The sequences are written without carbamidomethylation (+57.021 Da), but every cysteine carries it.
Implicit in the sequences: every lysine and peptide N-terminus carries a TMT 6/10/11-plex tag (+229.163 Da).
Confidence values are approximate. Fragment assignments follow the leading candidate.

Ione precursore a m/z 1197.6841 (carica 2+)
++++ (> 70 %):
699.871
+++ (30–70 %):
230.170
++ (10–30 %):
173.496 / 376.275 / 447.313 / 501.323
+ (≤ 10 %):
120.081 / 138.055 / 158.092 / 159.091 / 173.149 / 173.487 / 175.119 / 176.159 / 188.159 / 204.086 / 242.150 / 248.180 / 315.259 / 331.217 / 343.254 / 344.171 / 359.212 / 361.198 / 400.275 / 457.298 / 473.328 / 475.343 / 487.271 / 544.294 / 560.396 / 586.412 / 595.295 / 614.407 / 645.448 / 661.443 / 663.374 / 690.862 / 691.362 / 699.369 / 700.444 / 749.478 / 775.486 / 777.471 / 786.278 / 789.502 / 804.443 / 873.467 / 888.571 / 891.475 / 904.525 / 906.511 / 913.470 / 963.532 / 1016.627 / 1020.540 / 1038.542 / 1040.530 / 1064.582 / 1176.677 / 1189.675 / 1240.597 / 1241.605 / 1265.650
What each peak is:
* 376.275 = y1 +K
* 447.313 = y2 +A
* 560.396 = y3 +I
* 661.443 = y4 +T
* 775.486 = y5 +N
* 888.571 = y6 +L
* 1016.627 = y7 +Q
* 343.254 = b1 +I
* 400.275 = b2 +G
* 501.323 = b3 +T
* 614.407 = b4 +I
* 777.471 = b5 +Y
* 906.511 = b6 +E
* 963.532 = b7 +G
* 1064.582 = b8 +T
* 1265.650 = b10 +SN
* 315.259 = a1
* 473.328 = a3
* 586.412 = a4
* 749.478 = a5
* 230.170 = whole tag
What it could be:
- IGTIYEGTSNIQLNTIAK (firm, 99%)
Modifications: only the fixed ones
Intensity explained: 37%
Measured neutral mass: 2393.354 Da
Stretches of unproven order: S9-N10

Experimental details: Taxon: Sus scrofa domesticus. Experimental condition: strain: Large White; material: myocardial tissue. Proteolytic enzyme: trypsin. The instrument was Orbitrap Fusion, and the fragmentation method was HCD.